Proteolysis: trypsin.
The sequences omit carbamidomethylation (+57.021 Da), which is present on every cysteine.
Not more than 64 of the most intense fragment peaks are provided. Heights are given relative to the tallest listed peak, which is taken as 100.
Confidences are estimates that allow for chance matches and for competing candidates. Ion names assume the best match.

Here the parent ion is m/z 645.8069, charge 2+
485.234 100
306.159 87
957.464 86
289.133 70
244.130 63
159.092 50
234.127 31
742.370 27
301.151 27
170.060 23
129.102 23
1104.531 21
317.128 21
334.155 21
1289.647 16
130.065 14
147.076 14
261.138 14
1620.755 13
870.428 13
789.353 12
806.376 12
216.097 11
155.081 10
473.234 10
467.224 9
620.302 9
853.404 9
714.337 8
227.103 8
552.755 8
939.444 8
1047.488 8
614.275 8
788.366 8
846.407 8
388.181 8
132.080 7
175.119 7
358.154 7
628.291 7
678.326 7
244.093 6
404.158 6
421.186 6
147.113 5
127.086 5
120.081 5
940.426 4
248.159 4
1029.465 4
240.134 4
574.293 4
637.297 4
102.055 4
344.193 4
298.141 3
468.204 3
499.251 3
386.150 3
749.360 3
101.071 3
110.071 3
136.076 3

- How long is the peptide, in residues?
  11 residues long.

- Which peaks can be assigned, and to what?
  - 101.071: imm Q
- 102.055: imm E
- 120.081: imm F
- 127.086: internal GP-28
- 147.076: y1
- 155.081: internal GP
- 159.092: imm W
- 216.097: internal SQ
- 227.103: y2-17
- 244.130: y2
- 301.151: y3
- 306.159: a2
- 334.155: b2
- 344.193: internal SQK
- 388.181: y4
- 421.186: b3
- 467.224: y5-18
- 468.204: y5-17
- 473.234: internal SQKE
- 485.234: y5
- 614.275: y6
- 637.297: parent-17^2
- 742.370: y7
- 788.366: b6-18
- 789.353: b6-17
- 806.376: b6
- 853.404: y8-17
- 870.428: y8
- 939.444: y9-18
- 940.426: y9-17
- 957.464: y9
- 1029.465: b9-18
- 1047.488: b9
- 1104.531: y10

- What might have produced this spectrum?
  - WFSQKEPSGPQ: 99%

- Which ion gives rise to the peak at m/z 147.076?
  The annotation at m/z 147.076 is y1, which stands for the last residue (Q), charge 1+.

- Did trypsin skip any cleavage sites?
  Yes: after K5 (1 in all).